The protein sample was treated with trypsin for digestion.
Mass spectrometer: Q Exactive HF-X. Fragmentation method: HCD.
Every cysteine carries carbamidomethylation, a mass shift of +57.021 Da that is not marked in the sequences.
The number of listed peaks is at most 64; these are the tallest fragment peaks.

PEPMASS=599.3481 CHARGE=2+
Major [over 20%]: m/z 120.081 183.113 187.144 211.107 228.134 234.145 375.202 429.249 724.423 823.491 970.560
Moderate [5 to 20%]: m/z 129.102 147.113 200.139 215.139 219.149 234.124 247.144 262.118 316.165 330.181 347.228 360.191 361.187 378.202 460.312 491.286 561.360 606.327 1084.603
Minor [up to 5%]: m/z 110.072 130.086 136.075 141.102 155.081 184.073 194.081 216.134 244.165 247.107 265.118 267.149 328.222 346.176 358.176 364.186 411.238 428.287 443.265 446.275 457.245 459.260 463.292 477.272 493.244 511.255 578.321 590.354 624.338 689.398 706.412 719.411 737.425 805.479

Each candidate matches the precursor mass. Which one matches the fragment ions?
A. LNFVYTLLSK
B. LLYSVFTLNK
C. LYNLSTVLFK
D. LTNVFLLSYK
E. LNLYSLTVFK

Which one? A, LNFVYTLLSK. b and y ions matched to peaks: 11 for A, 3 for B, 2 for C, 3 for D and 5 for E.

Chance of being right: 0.99
Ions assigned: 228.134 b2; 724.423 y6; 970.560 y8; 823.491 y7; 375.202 b3; 211.107 b2-NH3; 187.144 TL-CO internal; 120.081 imm F; 234.145 y2; 561.360 y5; 347.228 y3; 200.139 a2; 360.191 YTL-H2O internal; 219.149 FV-CO internal; 215.139 TL internal; 460.312 y4; 1084.603 y9; 234.124 NF-CO internal; 378.202 YTL internal; 262.118 NF internal; 147.113 y1; 129.102 y1-H2O; 361.187 NFV internal; 247.144 FV internal; 491.286 YTLL internal; 706.412 y6-H2O; 358.176 b3-NH3; 136.075 imm Y; 247.107 YT-H2O internal; 364.186 VYT internal; 511.255 FVYT internal; 216.134 y2-H2O; 265.118 YT internal; 328.222 TLL internal; 477.272 y8-NH3^2+; 346.176 VYT-H2O internal; 457.245 b4-NH3; 130.086 y1-NH3; 805.479 y7-H2O